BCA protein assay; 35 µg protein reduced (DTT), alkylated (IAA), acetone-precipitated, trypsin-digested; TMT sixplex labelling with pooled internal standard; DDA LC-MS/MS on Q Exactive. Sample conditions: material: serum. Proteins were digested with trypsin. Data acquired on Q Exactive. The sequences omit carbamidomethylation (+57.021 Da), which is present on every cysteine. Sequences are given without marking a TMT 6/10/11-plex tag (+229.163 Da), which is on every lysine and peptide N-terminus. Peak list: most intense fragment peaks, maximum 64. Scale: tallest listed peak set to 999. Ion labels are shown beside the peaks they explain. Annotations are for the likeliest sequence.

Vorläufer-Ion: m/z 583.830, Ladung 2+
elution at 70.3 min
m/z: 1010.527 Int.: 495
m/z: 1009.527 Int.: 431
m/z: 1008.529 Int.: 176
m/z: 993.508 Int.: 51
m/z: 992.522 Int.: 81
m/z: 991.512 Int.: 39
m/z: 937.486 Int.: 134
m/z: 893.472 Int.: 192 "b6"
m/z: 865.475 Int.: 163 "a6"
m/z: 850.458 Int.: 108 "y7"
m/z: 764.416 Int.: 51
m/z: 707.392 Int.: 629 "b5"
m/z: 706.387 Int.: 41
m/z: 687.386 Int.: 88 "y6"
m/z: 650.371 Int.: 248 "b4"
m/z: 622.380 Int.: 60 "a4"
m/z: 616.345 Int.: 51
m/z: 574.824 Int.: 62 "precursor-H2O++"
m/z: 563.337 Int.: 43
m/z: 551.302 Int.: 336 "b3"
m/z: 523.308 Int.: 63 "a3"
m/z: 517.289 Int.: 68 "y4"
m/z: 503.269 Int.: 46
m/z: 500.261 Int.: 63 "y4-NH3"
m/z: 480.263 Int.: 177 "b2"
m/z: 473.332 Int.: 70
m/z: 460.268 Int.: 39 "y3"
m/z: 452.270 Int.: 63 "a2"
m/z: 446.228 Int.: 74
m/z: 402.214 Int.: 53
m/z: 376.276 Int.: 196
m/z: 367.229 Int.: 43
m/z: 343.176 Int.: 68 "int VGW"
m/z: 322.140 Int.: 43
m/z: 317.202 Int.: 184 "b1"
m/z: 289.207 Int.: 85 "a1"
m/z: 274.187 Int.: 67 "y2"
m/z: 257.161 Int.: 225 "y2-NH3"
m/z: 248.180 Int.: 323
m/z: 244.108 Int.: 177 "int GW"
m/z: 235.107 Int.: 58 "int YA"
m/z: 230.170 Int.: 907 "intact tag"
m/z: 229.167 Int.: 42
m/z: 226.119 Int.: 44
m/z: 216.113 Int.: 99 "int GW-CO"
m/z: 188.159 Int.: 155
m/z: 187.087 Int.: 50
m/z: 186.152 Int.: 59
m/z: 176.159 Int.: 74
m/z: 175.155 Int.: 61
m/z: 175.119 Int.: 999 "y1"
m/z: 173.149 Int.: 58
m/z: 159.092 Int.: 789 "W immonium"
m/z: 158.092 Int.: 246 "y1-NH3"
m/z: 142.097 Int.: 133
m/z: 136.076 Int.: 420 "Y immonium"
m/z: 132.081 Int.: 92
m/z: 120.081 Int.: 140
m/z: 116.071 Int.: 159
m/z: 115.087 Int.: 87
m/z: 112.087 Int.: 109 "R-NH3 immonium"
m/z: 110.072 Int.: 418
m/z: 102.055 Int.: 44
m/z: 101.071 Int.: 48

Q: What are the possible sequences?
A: SYAVGWVR
Certainty: 99%

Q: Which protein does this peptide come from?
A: Ig heavy chain variable region (A0A6B9SC93), residues 31 to 38; number of other genes with the same peptide: 2.

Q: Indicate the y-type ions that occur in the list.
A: y1, y2, y3, y4, y6 and y7.